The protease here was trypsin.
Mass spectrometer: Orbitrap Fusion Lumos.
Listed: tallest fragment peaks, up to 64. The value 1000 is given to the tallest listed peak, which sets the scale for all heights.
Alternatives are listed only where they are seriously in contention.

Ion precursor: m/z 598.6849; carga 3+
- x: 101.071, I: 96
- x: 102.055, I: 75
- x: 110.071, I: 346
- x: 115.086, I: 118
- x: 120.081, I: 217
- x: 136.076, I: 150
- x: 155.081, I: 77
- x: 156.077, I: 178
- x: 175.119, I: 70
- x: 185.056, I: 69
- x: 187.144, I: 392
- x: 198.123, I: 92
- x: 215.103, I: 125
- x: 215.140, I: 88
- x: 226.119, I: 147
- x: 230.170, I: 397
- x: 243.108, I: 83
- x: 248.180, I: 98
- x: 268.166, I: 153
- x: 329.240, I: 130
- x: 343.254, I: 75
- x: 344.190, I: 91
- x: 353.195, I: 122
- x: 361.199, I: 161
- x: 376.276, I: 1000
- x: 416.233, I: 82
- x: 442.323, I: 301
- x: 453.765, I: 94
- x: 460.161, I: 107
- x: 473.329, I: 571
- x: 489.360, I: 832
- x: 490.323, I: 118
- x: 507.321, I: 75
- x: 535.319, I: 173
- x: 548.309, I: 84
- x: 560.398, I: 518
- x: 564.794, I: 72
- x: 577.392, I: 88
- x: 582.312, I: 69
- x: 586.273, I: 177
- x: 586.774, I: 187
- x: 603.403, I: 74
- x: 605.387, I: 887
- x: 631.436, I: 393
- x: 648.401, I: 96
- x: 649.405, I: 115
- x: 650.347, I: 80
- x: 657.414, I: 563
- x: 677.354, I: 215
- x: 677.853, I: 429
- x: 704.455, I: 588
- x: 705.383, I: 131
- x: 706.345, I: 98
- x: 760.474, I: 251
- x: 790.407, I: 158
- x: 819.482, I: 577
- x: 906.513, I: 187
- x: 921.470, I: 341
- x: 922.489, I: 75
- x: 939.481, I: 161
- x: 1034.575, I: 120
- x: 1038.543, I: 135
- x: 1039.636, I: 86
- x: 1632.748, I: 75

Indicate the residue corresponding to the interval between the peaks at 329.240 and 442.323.
The step is 113.083; leucine or isoleucine (L/I) has residue mass 113.084 and matches it.

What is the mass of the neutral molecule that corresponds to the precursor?
1793.033 Da [(m/z − 1.00728) × 3].

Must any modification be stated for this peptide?
Yes. What should be reported: a TMT 6/10/11-plex tag on the N-terminus and a TMT 6/10/11-plex tag on K12.

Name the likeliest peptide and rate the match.
[+229.1629]-VLYVDSQEAALK[+229.1629]
ID confidence: 99%

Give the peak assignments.
101.071: Imm-Q
102.055: Imm-E
136.076: Imm-Y
215.103: internal VD
230.170: tag ion
329.240: b1
376.276: y1
442.323: b2
489.360: y2
560.398: y3
577.392: a3
605.387: b3
631.436: y4
704.455: b4
760.474: y5
819.482: b5
906.513: b6
1034.575: b7

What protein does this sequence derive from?
Ketimine reductase mu-crystallin (CRYM, A0ABI7YTM2), residues 245 to 256.

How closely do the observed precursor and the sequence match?
We calculate m/z 598.6853, so the error is -0.7 ppm.